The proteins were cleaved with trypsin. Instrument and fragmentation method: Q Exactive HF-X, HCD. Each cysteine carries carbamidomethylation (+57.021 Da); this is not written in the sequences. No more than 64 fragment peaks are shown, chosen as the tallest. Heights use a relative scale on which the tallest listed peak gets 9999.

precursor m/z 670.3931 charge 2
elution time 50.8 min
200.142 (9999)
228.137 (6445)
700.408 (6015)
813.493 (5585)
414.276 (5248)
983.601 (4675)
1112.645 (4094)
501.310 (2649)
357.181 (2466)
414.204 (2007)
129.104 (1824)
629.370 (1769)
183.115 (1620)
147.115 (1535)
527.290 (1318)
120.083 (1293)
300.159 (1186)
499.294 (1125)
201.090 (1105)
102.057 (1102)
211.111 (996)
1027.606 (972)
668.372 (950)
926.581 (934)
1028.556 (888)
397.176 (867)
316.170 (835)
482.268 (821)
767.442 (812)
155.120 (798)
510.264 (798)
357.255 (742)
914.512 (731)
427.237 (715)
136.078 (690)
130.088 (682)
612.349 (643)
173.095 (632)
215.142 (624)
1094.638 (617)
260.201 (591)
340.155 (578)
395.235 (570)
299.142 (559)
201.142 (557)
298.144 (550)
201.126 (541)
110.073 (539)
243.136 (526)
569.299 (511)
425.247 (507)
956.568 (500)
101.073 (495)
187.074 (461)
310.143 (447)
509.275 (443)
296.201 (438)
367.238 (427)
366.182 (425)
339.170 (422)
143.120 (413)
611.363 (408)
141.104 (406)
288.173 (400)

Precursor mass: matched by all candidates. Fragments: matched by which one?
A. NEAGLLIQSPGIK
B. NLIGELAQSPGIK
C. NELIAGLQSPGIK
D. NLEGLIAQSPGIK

Best fit: D

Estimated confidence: almost certain
Fragment assignments: 101.073: Q immonium, 102.057: E immonium, 129.104: y1-H2O, 130.088: y1-NH3, 147.115: y1, 187.074: internal EG, 200.142: a2, 211.111: b2-NH3, 215.142: internal LE-CO, 228.137: b2, 243.136: internal LE, 260.201: y2, 300.159: internal LEG, 339.170: b3-H2O, 340.155: b3-NH3, 357.181: b3, 397.176: b4-NH3, 414.204: b4, 414.276: y4, 499.294: a5, 501.310: y5, 509.275: b5-H2O, 510.264: b5-NH3, 527.290: b5, 611.363: y6-H2O, 612.349: y6-NH3, 629.370: y6, 700.408: y7, 813.493: y8, 926.581: y9, 983.601: y10, 1094.638: y11-H2O, 1112.645: y11